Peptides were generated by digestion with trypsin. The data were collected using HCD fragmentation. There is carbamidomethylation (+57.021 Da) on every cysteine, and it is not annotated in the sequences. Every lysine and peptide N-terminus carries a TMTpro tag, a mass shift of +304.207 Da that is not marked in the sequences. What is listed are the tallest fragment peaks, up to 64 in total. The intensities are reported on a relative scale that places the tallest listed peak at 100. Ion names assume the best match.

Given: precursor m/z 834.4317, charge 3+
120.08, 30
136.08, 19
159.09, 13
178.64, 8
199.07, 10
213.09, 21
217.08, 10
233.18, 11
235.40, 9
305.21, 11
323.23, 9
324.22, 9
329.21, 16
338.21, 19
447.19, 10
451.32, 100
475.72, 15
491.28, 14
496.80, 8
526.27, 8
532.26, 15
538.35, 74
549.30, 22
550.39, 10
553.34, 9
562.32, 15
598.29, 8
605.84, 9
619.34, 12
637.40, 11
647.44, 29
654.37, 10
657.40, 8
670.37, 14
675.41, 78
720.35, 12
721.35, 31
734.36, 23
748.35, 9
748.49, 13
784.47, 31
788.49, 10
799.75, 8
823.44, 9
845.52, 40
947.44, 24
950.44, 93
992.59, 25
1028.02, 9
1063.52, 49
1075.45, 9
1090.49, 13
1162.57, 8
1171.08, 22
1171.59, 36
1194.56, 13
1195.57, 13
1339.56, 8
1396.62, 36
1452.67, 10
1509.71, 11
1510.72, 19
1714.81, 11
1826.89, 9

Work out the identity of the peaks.
immonium F = 120.08, int DT-18 = 199.07, int DT = 217.08, intact tag = 305.21, y3-18^2 = 329.21, y3^2 = 338.21, int DIMS = 447.19, y1 = 451.32, b2 = 491.28, y6^2 = 496.80, y2 = 538.35, y7^2 = 553.34, b3 = 562.32, b4 = 619.34, y9^2 = 654.37, y3-18 = 657.40, y3 = 675.41, b5 = 734.36, y5 = 845.52, b7 = 950.44, y6 = 992.59, b8 = 1063.52, b9 = 1194.56, b9 M+1 = 1195.57, b11 = 1396.62, b12 = 1509.71, b12 M+1 = 1510.72, b15 = 1826.89

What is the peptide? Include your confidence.
1) GEAGDTDIMSDLFGIHSK [99%]